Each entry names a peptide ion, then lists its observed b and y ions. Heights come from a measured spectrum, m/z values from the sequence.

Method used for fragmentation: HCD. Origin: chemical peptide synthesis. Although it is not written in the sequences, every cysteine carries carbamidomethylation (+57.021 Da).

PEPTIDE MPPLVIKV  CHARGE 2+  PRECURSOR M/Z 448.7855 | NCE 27
{118.09, 43} = y_1
{229.10, 235} = b_2
{246.18, 103} = y_2
{326.15, 35} = b_3
{334.74, 205} = y_6(2+)
{359.27, 77} = y_3
{383.27, 932} = y_7(2+)
{439.24, 20} = b_4
{458.33, 54} = y_4
{538.31, 61} = b_5
{571.42, 47} = y_5
{651.39, 77} = b_6
{668.47, 999} = y_6
{765.52, 590} = y_7
{779.48, 8} = b_7

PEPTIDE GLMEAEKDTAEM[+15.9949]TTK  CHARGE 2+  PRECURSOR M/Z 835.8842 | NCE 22
{147.11, 196} = y_1
{248.16, 385} = y_2
{302.15, 309} = b_3
{349.21, 213} = y_3
{431.20, 242} = b_4
{496.24, 352} = y_4
{502.23, 272} = b_5
{620.79, 337} = y_11(2+)
{631.28, 450} = b_6
{685.31, 323} = y_12(2+)
{750.83, 815} = y_13(2+)
{759.37, 170} = b_7
{797.37, 570} = y_7
{874.40, 370} = b_8
{912.40, 999} = y_8
{1040.49, 663} = y_9
{1046.48, 172} = b_10
{1169.54, 359} = y_10
{1175.52, 338} = b_11
{1240.57, 266} = y_11
{1369.62, 316} = y_12

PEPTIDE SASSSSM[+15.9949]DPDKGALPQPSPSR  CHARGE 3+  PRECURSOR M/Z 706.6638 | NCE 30
{159.08, 290} = b_2
{175.12, 35} = y_1
{246.11, 106} = b_3
{272.15, 62} = y_5(2+)
{359.20, 64} = y_3
{384.70, 553} = y_7(2+)
{543.29, 911} = y_5
{619.25, 56} = b_13(2+)
{671.35, 113} = y_6
{768.40, 999} = y_7
{849.91, 147} = y_16(2+)
{881.48, 63} = y_8
{893.43, 230} = y_17(2+)
{936.94, 224} = y_18(2+)
{980.46, 282} = y_19(2+)
{1237.50, 127} = b_13
{1350.58, 167} = b_14

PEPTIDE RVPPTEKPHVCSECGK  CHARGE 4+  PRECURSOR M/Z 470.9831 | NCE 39
{147.11, 115} = y_1
{177.12, 61} = b_3(2+)
{204.13, 104} = y_2
{256.18, 999} = b_2
{353.23, 71} = b_3
{364.16, 197} = y_3
{488.70, 114} = y_8(2+)
{493.21, 43} = y_4
{521.79, 157} = b_9(2+)
{537.23, 130} = y_9(2+)
{551.33, 24} = b_5
{571.33, 17} = b_10(2+)
{580.24, 136} = y_5
{601.28, 40} = y_10(2+)
{680.37, 43} = b_6
{740.27, 227} = y_6
{759.38, 13} = b_13(2+)
{808.47, 23} = b_7
{839.34, 130} = y_7
{976.40, 65} = y_8
{1073.45, 144} = y_9

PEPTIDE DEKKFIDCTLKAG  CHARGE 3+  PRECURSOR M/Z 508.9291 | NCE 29
{147.08, 986} = y_2
{245.08, 529} = b_2
{275.17, 446} = y_3
{324.67, 45} = b_5(2+)
{325.17, 234} = y_6(2+)
{373.17, 56} = b_3
{381.21, 213} = b_6(2+)
{382.68, 121} = y_7(2+)
{388.26, 324} = y_4
{438.73, 694} = b_7(2+)
{439.23, 355} = y_8(2+)
{489.30, 408} = y_5
{501.27, 115} = b_4
{518.74, 143} = b_8(2+)
{569.27, 222} = b_9(2+)
{576.81, 379} = y_10(2+)
{625.81, 281} = b_10(2+)
{640.86, 999} = y_11(2+)
{648.34, 187} = b_5
{649.33, 808} = y_6
{689.86, 390} = b_11(2+)
{705.38, 81} = y_12(2+)
{761.42, 192} = b_6
{764.36, 565} = y_7
{876.45, 108} = b_7
{877.44, 55} = y_8
{1024.51, 71} = y_9
{1137.52, 47} = b_9
{1250.61, 160} = b_10

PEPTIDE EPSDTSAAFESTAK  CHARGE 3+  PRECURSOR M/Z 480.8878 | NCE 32
{147.11, 999} = y_1
{218.15, 381} = y_2
{227.10, 486} = b_2
{341.67, 317} = y_6(2+)
{406.23, 256} = y_4
{530.21, 163} = b_5
{535.27, 640} = y_5
{617.24, 276} = b_6
{682.34, 557} = y_6
{688.28, 677} = b_7
{753.38, 166} = y_7
{759.32, 775} = b_8

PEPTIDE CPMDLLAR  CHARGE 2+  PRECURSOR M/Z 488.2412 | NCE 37
{175.12, 543} = y_1
{246.16, 206} = y_2
{258.09, 74} = b_2
{359.24, 221} = y_3
{389.13, 121} = b_3
{408.23, 201} = y_7(2+)
{472.32, 720} = y_4
{504.16, 24} = b_4
{587.35, 840} = y_5
{718.39, 999} = y_6
{815.44, 387} = y_7